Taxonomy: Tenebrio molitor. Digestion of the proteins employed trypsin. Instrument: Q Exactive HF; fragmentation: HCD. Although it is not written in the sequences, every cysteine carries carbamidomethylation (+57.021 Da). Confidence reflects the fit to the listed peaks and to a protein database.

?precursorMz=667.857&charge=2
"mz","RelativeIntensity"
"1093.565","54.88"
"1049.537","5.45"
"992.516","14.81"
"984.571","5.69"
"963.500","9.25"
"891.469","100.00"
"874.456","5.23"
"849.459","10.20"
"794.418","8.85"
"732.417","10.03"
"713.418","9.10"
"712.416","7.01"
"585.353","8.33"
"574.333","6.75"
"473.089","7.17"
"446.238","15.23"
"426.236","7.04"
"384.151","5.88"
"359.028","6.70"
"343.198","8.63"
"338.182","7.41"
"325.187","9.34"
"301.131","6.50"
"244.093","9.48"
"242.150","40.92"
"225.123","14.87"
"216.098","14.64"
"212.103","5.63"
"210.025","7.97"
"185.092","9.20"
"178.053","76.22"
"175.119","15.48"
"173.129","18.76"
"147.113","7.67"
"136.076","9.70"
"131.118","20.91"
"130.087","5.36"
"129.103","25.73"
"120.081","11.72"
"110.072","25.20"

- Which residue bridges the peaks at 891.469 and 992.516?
  The observed gap, 101.047, agrees with the residue mass of threonine (T), 101.048.

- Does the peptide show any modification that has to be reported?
  None.

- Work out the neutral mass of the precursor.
  Multiplying (m/z − 1.00728) by 2 gives a neutral mass of 1333.699 Da.

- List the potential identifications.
  - IQTTPGYANTLR: 99%

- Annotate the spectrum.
  - 136.076: Y immonium
- 175.119: y1+
- 216.098: NT internal
- 225.123: b2-NH3+
- 242.150: b2+
- 325.187: b3-H2O+
- 343.198: b3+
- 426.236: b4-H2O+
- 446.238: y8++
- 574.333: y5+
- 794.418: y7+
- 891.469: y8+
- 992.516: y9+
- 1093.565: y10+

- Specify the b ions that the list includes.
  b2 and b3.

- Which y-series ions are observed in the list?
  y1, y5, y7, y8, y9 and y10.